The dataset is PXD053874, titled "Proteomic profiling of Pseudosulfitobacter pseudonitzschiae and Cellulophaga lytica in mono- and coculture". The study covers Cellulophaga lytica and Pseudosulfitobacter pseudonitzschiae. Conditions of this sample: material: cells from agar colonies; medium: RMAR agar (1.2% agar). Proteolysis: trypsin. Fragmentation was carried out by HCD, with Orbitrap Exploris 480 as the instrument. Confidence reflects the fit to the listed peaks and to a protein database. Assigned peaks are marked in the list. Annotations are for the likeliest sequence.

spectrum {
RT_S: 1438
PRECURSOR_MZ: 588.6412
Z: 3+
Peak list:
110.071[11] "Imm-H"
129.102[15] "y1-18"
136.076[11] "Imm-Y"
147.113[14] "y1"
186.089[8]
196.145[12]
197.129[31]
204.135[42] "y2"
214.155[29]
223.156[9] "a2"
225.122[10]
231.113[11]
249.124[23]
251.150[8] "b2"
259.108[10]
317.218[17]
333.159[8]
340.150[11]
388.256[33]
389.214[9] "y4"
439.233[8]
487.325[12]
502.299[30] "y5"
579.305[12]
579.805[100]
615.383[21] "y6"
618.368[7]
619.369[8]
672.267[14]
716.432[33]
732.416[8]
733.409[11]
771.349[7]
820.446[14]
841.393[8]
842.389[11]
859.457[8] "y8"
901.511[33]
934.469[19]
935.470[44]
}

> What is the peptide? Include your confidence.
HLYKEYADELIANGK
Assignment confidence: confident
Competing matches: none found
Further peaks fit a co-eluting peptide: QIDSNMVALGK [z=2] - 317.218 y3, 388.256 y4, 487.325 y5, 618.368 y6, 934.469 y9